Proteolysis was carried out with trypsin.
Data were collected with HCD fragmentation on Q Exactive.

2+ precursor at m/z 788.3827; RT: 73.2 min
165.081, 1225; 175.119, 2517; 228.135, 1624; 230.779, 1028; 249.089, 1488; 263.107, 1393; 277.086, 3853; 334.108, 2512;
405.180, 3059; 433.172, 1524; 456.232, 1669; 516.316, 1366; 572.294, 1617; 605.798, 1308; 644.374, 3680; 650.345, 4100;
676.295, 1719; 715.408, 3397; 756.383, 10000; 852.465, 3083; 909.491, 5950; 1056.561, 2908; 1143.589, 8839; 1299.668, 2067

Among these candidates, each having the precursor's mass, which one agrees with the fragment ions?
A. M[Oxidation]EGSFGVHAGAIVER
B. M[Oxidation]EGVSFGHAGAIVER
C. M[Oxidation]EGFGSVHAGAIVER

B: M[Oxidation]EGVSFGHAGAIVER. b and y ions matched to peaks: 9 for A, 14 for B and 9 for C.

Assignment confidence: almost certain, 99%
Fragment annotation: 756.383 precursor-CH4SO 2+, 1143.589 y_11, 909.491 y_9, 650.345 y_13 2+, 277.086 b_2, 644.374 y_6, 715.408 y_7, 852.465 y_8, 405.180 a_4, 1056.561 y_10, 175.119 y_1, 334.108 b_3, 1299.668 y_13, 572.294 y_11 2+, 433.172 b_4, 249.089 a_2, 516.316 y_4